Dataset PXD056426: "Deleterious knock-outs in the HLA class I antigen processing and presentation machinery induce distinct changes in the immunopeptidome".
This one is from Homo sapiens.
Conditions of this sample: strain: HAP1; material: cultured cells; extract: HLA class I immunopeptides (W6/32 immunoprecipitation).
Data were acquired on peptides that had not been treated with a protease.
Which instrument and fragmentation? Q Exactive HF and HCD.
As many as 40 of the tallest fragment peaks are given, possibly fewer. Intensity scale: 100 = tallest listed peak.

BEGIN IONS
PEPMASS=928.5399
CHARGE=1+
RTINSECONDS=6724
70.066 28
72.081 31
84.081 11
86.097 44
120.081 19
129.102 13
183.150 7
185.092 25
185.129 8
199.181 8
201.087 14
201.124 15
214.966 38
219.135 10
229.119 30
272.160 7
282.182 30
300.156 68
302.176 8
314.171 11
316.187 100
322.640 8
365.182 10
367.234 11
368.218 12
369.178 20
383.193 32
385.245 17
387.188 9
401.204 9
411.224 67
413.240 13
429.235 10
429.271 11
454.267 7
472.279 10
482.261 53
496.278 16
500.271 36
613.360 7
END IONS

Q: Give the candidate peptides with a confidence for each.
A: VEAISLPSL
ID confidence: good

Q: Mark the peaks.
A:
316.187  y3
300.156  b3
482.261  b5-H2O
86.097  immonium L/I
500.271  b5
72.081  immonium V
229.119  b2
70.066  immonium P
185.092  int. PS
385.245  a4
201.124  a2
201.087  int. EA
413.240  b4
429.271  y4
314.171  int. EAI
219.135  y2
472.279  a5
401.204  int. EAIS
185.129  int. AI
613.360  b6
272.160  a3